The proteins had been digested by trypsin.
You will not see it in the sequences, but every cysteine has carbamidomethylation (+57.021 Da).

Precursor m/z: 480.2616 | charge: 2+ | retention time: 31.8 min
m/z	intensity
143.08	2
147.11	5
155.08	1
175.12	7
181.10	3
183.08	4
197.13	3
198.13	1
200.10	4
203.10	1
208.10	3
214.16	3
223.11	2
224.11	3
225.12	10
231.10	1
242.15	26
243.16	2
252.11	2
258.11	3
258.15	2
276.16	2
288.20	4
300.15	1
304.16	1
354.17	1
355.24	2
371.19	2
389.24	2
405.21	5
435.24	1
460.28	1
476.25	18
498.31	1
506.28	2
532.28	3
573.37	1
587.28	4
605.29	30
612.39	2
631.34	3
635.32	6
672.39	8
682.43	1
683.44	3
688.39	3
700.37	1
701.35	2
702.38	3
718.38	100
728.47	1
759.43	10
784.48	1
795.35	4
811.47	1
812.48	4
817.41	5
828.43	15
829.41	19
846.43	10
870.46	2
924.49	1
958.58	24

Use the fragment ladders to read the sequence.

Precursor m/z 480.2616, charge 2+, neutral mass 958.509 Da.

y fragments, read from the C-terminus, starting with one water and one proton (19.018):
y1 175.12: +156.10 = R
y2 304.16: +129.04 = E
y3 405.21: +101.05 = T
y4 476.25: +71.04 = A
y5 605.29: +129.04 = E
y6 718.38: +113.09 = L/I
y7 846.43: +128.05 = Q
Gap between the last y ion and the whole peptide (MH+): 113.09 = L/I

b series, read from the N-terminus, starting from a proton (1.007):
b2 242.15: +241.14 = perhaps L/I + Q (order unknown)
b3 355.24: +113.09 = L/I

Assigned peptide LQLEATER, theoretical mass 958.508 Da. The masses do not tell L from I, so that choice is not read from the ladders.

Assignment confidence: 99%
Ion assignments: 175.12 is y1; 304.16 is y2; 405.21 is y3; 476.25 is y4; 605.29 is y5; 718.38 is y6; 846.43 is y7; 242.15 is b2; 355.24 is b3; 587.28 is y5-18; 700.37 is y6-18; 701.35 is y6-17; 828.43 is y7-18; 829.41 is y7-17; 225.12 is b2-17; 214.16 is a2; 203.10 is internal-TE-28; 231.10 is internal-TE; 371.19 is internal-QLE